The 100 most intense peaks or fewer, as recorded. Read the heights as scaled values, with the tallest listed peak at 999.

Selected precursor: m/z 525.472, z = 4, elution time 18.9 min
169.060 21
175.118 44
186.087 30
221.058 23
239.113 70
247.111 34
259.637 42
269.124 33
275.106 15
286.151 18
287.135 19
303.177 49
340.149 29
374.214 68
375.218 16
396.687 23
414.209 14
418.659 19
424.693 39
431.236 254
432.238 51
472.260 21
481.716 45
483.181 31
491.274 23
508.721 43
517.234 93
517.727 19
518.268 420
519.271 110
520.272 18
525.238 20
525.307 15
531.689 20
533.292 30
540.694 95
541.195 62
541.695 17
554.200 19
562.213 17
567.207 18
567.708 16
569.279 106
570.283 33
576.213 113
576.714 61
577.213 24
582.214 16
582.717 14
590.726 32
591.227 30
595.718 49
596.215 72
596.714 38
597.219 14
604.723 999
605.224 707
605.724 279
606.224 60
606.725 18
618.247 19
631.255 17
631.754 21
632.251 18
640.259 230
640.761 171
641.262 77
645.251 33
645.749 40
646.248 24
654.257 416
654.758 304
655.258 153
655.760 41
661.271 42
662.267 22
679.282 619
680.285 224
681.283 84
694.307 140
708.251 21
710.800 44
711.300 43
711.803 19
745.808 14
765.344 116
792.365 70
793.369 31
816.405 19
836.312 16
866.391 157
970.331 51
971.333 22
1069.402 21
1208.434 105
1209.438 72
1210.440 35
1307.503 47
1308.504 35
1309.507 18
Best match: THNC(cm)GHQEDAGVIC(cm)SGAQR - firm
Mods: carboxymethylation on C4 and carboxymethylation on C14
Elemental formula: C81H127N29O33S2
Calculated mass: 2097.8592 Da
Explained intensity: 78%
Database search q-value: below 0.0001
Observed mass: 2097.859 Da
Residues the ladder does not order: T1-H2, N3-H6
Assignments: 175.118 [y1 +R]; 303.177 [y2 +Q]; 374.214 [y3 +A]; 431.236 [y4 +G]; 518.268 [y5 +S]; 259.637 [y5 2+]; 679.282 [y6 +C(cm)]; 340.149 [y6 2+]; 792.365 [y7 +I]; 396.687 [y7 2+]; 239.113 [b2 +TH]; 708.251 [b6]; 836.312 [b7 +Q]; 418.659 [b7 2+]; 483.181 [b8 2+ +E]; 540.694 [b9 2+ +D]; 576.213 [b10 2+ +A]; 1208.434 [b11 +G]; 604.723 [b11 2+]; 1307.503 [b12 +V]; 654.257 [b12 2+]; 710.800 [b13 2+ +I]; 286.151 [y2-NH3]; 414.209 [y4-NH3]; 661.271 [y6-H2O]; 531.689 [b9-H2O 2+]; 567.207 [b10-H2O 2+]; 595.718 [b11-H2O 2+]; 596.215 [b11-NH3 2+]; 645.251 [b12-H2O 2+]; 645.749 [b12-NH3 2+]; 247.111 [int(IC(cm)-CO)]; 275.106 [int(IC(cm))]; 375.218 [y3 13C]; 432.238 [y4 13C]; 519.271 [y5 13C]; 520.272 [y5 13C2]; 541.195 [b9 2+ 13C]; 541.695 [b9 2+ 13C2]; 567.708 [b10-H2O 2+ 13C]; 576.714 [b10 2+ 13C]; 577.213 [b10 2+ 13C2]; 596.714 [b11-NH3 2+ 13C]; 597.219 [b11-NH3 2+ 13C2]; 605.224 [b11 2+ 13C]; 605.724 [b11 2+ 13C2]; 606.224 [b11 2+ 13C3]; 646.248 [b12-NH3 2+ 13C]; 654.758 [b12 2+ 13C]; 655.258 [b12 2+ 13C2]; 655.760 [b12 2+ 13C3]; 680.285 [y6 13C]; 681.283 [y6 13C2]; 711.300 [b13 2+ 13C]; 711.803 [b13 2+ 13C2]; 793.369 [y7 13C]; 1209.438 [b11 13C]; 1210.440 [b11 13C2]; 1308.504 [b12 13C]; 1309.507 [b12 13C2]

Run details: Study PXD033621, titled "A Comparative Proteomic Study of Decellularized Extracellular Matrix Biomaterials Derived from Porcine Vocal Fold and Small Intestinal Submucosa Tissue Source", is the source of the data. Organism: Sus scrofa. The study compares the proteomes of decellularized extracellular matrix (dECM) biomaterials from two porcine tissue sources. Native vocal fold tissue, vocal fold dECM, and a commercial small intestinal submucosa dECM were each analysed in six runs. Conditions of this sample: material: vocal fold; treatment: decellularized. Peptides were produced with trypsin as the protease. Data were collected on Orbitrap Fusion.